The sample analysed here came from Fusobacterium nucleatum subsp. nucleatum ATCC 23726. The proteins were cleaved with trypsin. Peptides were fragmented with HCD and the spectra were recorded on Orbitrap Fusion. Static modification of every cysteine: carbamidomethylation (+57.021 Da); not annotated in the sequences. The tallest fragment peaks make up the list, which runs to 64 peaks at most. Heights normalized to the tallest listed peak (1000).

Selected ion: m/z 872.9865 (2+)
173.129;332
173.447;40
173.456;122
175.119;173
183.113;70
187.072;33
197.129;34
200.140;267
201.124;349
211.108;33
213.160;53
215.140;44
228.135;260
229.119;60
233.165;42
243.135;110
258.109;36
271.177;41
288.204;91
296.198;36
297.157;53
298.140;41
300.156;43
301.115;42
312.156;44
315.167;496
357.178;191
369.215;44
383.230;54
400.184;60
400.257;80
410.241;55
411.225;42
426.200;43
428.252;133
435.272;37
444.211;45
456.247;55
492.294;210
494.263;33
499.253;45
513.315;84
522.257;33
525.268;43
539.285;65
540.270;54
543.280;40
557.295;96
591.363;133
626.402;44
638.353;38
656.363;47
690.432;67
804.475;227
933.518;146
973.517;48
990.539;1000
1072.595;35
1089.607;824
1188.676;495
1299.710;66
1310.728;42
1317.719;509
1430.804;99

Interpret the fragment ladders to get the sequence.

Neutral mass 1743.958 Da (precursor m/z 872.9865, 2+).

y series read C-terminus first; origin at water plus a proton (19.018):
y1 175.119: +156.101 = R
y2 288.204: +113.085 = L/I
y3 435.272: +147.068 = F
y4 492.294: +57.022 = G
y5 591.363: +99.069 = V
y6 690.432: +99.069 = V
y7 804.475: +114.043 = N
y8 933.518: +129.043 = E
y9 990.539: +57.021 = G
y10 1089.607: +99.068 = V
y11 1188.676: +99.069 = V
y12 1317.719: +129.043 = E
y13 1430.804: +113.085 = L/I
Remainder from the last y ion to MH+: 314.16 = maybe K + W; order not shown

b series, N-terminal end first, starting from the mass of a proton (1.007):
b2 201.124: +200.117 = maybe L/I + S, or T + V; order not shown
b3 315.167: +114.043 = N
b4 428.252: +113.085 = L/I
b5 557.295: +129.043 = E
b6 656.363: +99.068 = V

That gives (200.117 Da)NLEVVGENVVGFLR; these steps do not settle the rest. L = Leu or Ile.

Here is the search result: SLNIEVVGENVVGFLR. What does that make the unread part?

200.117: SL, 200.116 by calculation
Peptide mass: 1743.952 Da (calculated).

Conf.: high
Fragment annotation:
990.539 → y9
1089.607 → y10
1317.719 → y12
315.167 → b3
1188.676 → y11
201.124 → b2
173.129 → a2
200.140 → internal LN-CO
228.135 → internal LN
804.475 → y7
492.294 → y4
357.178 → internal NIE
175.119 → y1
933.518 → y8
428.252 → b4
591.363 → y5
243.135 → internal IE
1430.804 → y13
557.295 → b5
288.204 → y2
400.257 → a4
183.113 → b2-H2O
690.432 → y6
1299.710 → y12-H2O
539.285 → b5-H2O
400.184 → internal VGEN
229.119 → internal EV
410.241 → b4-H2O
456.247 → internal NIEV
540.270 → b5-NH3
297.157 → b3-H2O
973.517 → y9-NH3
656.363 → b6
215.140 → internal IE-CO
411.225 → b4-NH3
301.115 → internal GEN
271.177 → y2-NH3
298.140 → b3-NH3
638.353 → b6-H2O
435.272 → y3
187.072 → internal GE
211.108 → internal EV-H2O